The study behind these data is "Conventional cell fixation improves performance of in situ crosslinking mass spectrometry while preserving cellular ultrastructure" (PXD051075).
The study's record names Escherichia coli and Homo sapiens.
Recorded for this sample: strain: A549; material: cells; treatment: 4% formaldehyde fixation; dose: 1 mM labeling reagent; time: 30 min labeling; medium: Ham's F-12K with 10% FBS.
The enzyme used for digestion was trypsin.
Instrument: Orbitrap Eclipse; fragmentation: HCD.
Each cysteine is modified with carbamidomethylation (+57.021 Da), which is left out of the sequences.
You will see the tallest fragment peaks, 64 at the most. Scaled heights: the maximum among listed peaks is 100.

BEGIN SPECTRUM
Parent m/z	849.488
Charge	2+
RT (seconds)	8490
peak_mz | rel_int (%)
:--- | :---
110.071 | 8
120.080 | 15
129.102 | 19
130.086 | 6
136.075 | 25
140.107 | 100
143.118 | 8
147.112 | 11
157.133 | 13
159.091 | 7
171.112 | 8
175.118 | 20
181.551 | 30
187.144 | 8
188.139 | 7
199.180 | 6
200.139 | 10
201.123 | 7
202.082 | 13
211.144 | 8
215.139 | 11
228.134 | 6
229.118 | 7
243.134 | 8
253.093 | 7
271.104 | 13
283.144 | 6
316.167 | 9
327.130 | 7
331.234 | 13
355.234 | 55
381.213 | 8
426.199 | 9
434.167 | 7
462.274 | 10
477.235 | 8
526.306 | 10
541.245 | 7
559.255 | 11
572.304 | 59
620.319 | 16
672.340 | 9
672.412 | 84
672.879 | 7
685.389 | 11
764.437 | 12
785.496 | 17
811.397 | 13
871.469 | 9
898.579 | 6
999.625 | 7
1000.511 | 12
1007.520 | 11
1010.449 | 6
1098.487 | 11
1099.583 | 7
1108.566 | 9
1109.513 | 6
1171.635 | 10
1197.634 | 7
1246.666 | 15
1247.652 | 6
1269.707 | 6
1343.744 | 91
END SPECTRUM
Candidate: GLK[Propionyl]PSCTIIPLMK[Propionyl]K
Reliability: 0.90
Elemental formula: C77H136N18O20S2
Monoisotopic mass: 1696.9620 Da
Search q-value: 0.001
Source protein: Fatty acid synthase (FASN, P49327)
Protein positions: 774-787
Protein's organism: Homo sapiens
Precursor neutral mass: 1696.961 Da
Matched peaks:
ion	m/z
y1 +K	147.112
y2 +K[Propionyl]	331.234
y3 +M	462.274
y5 +PL	672.412
y6 +I	785.496
y7 +I	898.579
y8 +T	999.625
y11 +PSC	1343.744
y12++ +K[Propionyl]	764.437
b2 +GL	171.112
b3 +K[Propionyl]	355.234
y1-H2O	129.102
y1-NH3	130.086
a2	143.118
int. PLMK[Propionyl]	526.306
int. PSCTI	559.255
int. PSCTII	672.340